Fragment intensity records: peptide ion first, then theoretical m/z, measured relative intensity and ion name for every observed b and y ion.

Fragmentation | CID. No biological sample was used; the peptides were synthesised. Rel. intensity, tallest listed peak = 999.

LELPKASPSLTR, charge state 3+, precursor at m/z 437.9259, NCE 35
243.134 480 b2
276.167 20 y2
287.171 170 y5^2
330.687 20 y6^2
356.218 110 b3
370.221 30 b7^2
389.251 40 y3
418.747 30 b8^2
430.253 50 y8^2
462.263 20 b9^2
476.283 40 y4
478.780 450 y9^2
535.322 999 y10^2
573.336 60 y5
599.843 260 y11^2
660.367 10 y6
731.405 30 y7
739.435 60 b7

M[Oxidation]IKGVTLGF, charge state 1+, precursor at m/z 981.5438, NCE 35
389.222 70 b3
437.239 10 y4
446.243 50 b4
536.308 20 y5
545.312 460 b5
593.329 70 y6
646.359 180 b6
721.424 529 y7
759.443 999 b7
816.465 500 b8
834.508 70 y8

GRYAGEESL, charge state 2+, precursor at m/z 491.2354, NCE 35
214.130 40 b2
219.134 420 y2
348.177 130 y3
377.193 50 b3
382.172 50 b7^2
425.688 999 b8^2
448.230 200 b4
477.219 20 y4
505.252 60 b5
534.241 90 y5
605.278 40 y6
634.294 410 b6
763.337 779 b7
768.341 50 y7
850.369 539 b8

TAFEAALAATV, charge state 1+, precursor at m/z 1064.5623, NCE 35
591.277 30 b6
704.361 130 b7
745.409 60 y8
775.398 480 b8
846.436 799 b9
947.483 999 b10